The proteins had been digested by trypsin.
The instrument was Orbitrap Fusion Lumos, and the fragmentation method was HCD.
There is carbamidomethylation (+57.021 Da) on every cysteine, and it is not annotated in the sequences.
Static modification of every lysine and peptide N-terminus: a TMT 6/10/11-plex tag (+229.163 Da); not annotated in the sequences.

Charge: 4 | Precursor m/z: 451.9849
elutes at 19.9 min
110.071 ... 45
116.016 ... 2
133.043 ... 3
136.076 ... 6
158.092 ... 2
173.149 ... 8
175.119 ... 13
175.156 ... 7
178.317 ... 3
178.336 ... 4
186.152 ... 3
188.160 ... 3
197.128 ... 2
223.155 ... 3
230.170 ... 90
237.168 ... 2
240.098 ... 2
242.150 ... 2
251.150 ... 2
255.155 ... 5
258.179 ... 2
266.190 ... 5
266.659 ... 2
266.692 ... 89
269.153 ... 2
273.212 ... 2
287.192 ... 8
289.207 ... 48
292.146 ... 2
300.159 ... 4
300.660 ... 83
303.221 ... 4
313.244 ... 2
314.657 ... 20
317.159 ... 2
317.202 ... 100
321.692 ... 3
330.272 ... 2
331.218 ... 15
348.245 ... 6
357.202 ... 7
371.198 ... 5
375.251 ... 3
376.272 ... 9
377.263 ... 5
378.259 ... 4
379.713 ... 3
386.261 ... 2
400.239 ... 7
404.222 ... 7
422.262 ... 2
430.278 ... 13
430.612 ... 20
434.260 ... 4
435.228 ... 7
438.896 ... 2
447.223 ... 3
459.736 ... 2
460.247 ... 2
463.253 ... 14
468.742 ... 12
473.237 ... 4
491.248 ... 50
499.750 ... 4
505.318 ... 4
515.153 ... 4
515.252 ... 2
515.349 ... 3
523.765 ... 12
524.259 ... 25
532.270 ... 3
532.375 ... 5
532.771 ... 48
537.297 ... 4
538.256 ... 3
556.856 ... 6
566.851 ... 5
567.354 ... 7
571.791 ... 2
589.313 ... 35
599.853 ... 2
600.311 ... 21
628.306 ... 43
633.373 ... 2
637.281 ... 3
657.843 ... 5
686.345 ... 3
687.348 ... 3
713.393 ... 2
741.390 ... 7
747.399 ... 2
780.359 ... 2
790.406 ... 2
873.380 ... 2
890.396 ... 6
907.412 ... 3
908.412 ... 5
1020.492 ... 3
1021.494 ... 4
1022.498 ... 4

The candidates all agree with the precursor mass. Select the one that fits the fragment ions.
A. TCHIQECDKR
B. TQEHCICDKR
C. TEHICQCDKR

Choice A (TCHIQECDKR). The number of matched b and y ions is 18 for A, 7 for B and 7 for C.

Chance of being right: 99%
Assignments:
175.119  y1
532.375  y2
266.692  y2^2+
404.222  y4^2+
468.742  y5^2+
532.771  y6^2+
589.313  y7^2+
657.843  y8^2+
438.896  y8^3+
331.218  b1
491.248  b2
628.306  b3
314.657  b3^2+
741.390  b4
371.198  b4^2+
435.228  b5^2+
499.750  b6^2+
637.281  b8^2+
158.092  y1-17
515.349  y2-17
258.179  y2-17^2+
790.406  y4-17
459.736  y5-18^2+
523.765  y6-18^2+
524.259  y6-17^2+
473.237  b2-18
303.221  a1
463.253  a2
600.311  a3
713.393  a4
223.155  int. HI-28
242.150  int. IQ
251.150  int. HI
110.071  H immonium
133.043  C(cam) immonium
230.170  intact tag